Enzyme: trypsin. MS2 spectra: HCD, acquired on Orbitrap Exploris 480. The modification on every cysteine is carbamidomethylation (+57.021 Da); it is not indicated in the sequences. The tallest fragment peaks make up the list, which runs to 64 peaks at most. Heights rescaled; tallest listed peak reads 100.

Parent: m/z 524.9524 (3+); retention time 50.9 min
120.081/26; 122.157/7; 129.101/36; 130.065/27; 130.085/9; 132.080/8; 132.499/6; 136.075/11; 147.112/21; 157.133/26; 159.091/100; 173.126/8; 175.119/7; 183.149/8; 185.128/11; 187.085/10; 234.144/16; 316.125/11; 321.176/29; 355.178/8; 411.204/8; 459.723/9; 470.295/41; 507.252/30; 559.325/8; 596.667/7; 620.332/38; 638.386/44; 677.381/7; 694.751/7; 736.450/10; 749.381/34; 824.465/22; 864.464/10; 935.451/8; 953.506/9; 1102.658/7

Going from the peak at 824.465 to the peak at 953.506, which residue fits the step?
Gap: 129.041 | Match: glutamate (E) | Residue mass: 129.043

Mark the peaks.
  147.112 y(1) +K
  234.144 y(2) +S
  321.176 y(3) +S
  507.252 y(4) +W
  620.332 y(5) +L
  749.381 y(6) +E
  935.451 y(7) +W
  470.295 b(4)
  638.386 b(6) +PA
  824.465 b(7) +W
  953.506 b(8) +E
  129.101 y(1)-18
  130.085 y(1)-17
  459.723 y(7)-17^2
  316.125 WE internal
  355.178 PAW internal
  159.091 imm(W)

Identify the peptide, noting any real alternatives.
1) KLEVPAWELWSSK: 0.99

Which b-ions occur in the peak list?
b4, b6, b7 and b8.

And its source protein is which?
E3 ubiquitin-protein ligase hecd-1 (hecd-1, V6CLA2), residues 864 to 876.